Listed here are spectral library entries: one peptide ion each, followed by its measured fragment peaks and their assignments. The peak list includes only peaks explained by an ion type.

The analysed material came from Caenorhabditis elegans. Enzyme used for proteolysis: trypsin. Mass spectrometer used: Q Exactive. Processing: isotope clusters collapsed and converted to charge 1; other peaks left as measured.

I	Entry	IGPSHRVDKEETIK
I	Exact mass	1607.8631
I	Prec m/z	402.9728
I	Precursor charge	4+
Mass       RA         Annotation
================================
1495.776   1.00       y13+
1477.758   0.16       y13-H2O+
1438.759   0.65       y12+
1420.742   0.07       y12-H2O+
1349.675   0.06       b12+
1341.702   0.83       y11+
1323.694   0.09       y11-H2O+
1321.675   0.15       a12+
1254.672   0.27       y10+
747.417    0.06       b7+
361.241    0.04       y3+
260.196    0.06       y2+
171.112    0.10       b2+
155.081    0.09       int. GP
147.112    0.34       y1+
143.117    0.06       a2+
Match probability: 99%

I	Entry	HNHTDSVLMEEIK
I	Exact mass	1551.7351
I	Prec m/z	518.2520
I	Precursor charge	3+
Mass       RA         Annotation
================================
948.504    0.09       y8+
904.429    0.25       b8+
791.338    0.42       b7+
773.331    0.50       b7-H2O+
763.344    0.39       a7+
762.406    0.77       y6+
692.274    0.82       b6+
674.263    1.00       b6-H2O+
649.321    0.84       y5+
605.241    0.91       b5+
587.231    0.20       b5-H2O+
503.215    0.24       int. LMEE
500.271    0.07       y4-H2O+
390.131    0.30       int. MEE
389.238    0.10       y3+
389.168    0.12       b3+
371.227    0.15       y3-H2O+
371.158    0.35       b3-H2O+
261.091    0.18       int. ME
260.196    0.44       y2+
259.092    0.12       int. EE
252.109    0.20       b2+
245.610    0.13       b4++
245.130    0.08       int. LM
217.136    0.13       int. LM-CO
195.087    0.08       b3++
147.113    0.42       y1+
Match probability: 99%

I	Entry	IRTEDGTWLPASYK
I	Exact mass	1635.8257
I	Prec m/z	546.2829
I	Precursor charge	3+
Mass       RA         Annotation
================================
1072.539   0.03       b9+
959.458    0.28       b8+
941.448    0.10       b8-H2O+
931.462    0.12       a8+
864.462    0.05       y7+
773.378    0.22       b7+
755.368    0.14       b7-H2O+
745.385    0.03       a7+
678.383    0.13       y6+
672.331    0.10       b6+
615.309    0.12       b5+
565.298    1.00       y5+
468.244    0.08       y4+
419.192    0.05       int. PASY
397.208    0.12       y3+
310.176    0.06       y2+
256.129    0.08       int. PAS
238.119    0.03       int. PAS-H2O
169.097    0.04       int. PA
159.092    0.34       imm. W
147.113    0.05       y1+
141.102    0.03       int. PA-CO
Match probability: 99%

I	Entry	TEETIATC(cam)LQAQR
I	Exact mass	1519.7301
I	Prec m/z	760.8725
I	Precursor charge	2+
Mass       RA         Annotation
================================
1290.649   0.19       y11+
1060.571   0.08       y9+
947.478    1.00       y8+
876.438    0.27       y7+
775.382    0.13       y6+
461.185    0.12       b4+
231.097    0.61       b2+
203.102    0.21       a2+
175.118    0.16       y1+
Match probability: 99%